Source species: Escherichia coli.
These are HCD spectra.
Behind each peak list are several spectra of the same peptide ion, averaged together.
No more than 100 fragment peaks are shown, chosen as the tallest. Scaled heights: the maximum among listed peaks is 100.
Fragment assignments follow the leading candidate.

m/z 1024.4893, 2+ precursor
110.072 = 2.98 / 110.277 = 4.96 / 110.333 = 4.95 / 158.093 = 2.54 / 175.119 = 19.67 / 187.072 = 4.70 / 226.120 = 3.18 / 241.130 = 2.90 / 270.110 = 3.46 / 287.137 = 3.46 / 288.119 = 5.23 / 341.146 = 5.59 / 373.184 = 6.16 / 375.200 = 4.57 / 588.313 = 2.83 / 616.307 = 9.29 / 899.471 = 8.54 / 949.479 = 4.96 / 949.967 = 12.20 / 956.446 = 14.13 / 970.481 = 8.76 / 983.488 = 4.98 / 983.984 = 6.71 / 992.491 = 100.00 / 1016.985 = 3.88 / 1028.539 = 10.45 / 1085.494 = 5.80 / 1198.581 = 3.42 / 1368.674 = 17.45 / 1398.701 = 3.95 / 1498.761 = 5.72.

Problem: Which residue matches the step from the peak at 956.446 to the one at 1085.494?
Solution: Measured gap 129.048 versus residue mass 129.043: a match to glutamate (E).

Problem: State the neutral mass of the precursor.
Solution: Take the m/z, subtract 1.00728, multiply what remains by 2, and you get 2046.964 Da.

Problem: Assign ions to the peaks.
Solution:
  175.119 y1
  375.200 y3
  187.072 b2
  288.119 b3
  616.307 b6
  956.446 b9
  1085.494 b10
  1198.581 b11
  1398.701 b13
  158.093 y1-NH3
  287.137 y2-NH3
  1028.539 y9-CH4SO
  1368.674 y12-CH4SO
  270.110 b3-H2O
  341.146 b4-H2O
  588.313 a6
  992.491 parent-CH4SO 2+

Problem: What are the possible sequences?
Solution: GETATRPQDEITVQM(ox)AER (prob. 99%)

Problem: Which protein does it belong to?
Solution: Exoribonuclease 2 (rnb, P30850), residues 517 to 534.